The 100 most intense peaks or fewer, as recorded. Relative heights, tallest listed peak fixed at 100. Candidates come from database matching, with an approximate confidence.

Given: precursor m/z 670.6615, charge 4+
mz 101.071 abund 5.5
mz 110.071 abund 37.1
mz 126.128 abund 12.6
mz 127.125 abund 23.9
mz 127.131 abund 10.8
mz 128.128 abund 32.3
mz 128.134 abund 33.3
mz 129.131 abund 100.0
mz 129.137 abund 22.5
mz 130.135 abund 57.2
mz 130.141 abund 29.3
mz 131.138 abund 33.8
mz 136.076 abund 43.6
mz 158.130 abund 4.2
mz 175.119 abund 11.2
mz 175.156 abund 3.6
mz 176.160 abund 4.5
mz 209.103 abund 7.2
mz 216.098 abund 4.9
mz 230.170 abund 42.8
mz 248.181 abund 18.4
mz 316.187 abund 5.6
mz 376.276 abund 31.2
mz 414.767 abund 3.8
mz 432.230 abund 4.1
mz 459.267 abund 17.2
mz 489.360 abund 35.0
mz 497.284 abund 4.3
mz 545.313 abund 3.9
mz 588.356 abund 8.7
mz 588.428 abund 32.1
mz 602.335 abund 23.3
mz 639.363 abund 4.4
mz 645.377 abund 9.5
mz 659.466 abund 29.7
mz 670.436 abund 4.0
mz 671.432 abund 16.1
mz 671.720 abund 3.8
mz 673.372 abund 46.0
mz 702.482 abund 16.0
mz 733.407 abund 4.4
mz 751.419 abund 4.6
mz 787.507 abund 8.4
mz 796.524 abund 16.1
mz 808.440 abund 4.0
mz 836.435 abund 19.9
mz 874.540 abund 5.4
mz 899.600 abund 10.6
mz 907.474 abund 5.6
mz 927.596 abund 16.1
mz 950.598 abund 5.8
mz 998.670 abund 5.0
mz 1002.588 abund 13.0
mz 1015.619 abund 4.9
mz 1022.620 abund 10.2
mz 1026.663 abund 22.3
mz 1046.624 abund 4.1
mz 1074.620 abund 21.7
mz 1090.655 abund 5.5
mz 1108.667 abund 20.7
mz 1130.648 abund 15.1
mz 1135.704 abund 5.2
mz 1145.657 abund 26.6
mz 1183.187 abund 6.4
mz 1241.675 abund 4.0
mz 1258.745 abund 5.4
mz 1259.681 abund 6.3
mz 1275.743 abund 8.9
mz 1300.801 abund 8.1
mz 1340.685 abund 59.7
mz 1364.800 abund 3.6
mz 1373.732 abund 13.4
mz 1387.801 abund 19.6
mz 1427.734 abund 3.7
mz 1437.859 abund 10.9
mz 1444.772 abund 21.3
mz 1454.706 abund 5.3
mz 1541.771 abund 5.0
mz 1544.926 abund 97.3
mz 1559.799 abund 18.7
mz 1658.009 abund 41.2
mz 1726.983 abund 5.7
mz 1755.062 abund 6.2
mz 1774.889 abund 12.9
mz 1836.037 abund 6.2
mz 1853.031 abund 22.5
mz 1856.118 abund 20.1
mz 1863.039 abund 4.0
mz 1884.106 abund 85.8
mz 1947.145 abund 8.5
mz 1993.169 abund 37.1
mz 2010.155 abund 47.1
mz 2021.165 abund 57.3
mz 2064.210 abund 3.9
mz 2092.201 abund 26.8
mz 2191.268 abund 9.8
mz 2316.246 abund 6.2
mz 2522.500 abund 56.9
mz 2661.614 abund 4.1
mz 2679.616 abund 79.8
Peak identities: 376.276 y1 | 489.360 y2 | 588.428 y3 | 659.466 y4 | 796.524 y5 | 1022.620 y7 | 1135.704 y8 | 787.507 b3 | 1015.619 b5 | 1544.926 b8 | 1658.009 b9 | 1755.062 b10 | 1884.106 b11 | 2021.165 b12 | 2092.201 b13 | 2191.268 b14 | 1856.118 a11 | 1993.169 a12 | 2064.210 a13 | 2679.616 parent | 110.071 imm. H | 230.170 intact tag | 126.128 reporter | 127.125 reporter | 127.131 reporter | 128.128 reporter | 128.134 reporter | 129.131 reporter | 129.137 reporter | 130.135 reporter | 130.141 reporter | 131.138 reporter
Proposed peptide: [TMT6plex]-K[TMT6plex]AEVEGK[TMT6plex]DLPEHAVLK[TMT6plex]
Probability: 99%
Explained intensity: 56% | Bonds covered: 10 of 15 | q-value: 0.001 | Taxon: Homo sapiens | Stretches of unproven order: K1-E3, V4-E5, G6-D8

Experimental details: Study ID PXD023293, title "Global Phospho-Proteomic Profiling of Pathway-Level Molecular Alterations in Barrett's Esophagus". Taxonomy: Homo sapiens. Sample details: material: esophageal biopsy; multiplexed: Barrett's esophagus, paired adjacent normal and non-Barrett's control biopsies. enzyme=trypsin. Data acquired on Q Exactive HF-X. The software merged each recognised isotope cluster into one peak at charge 1.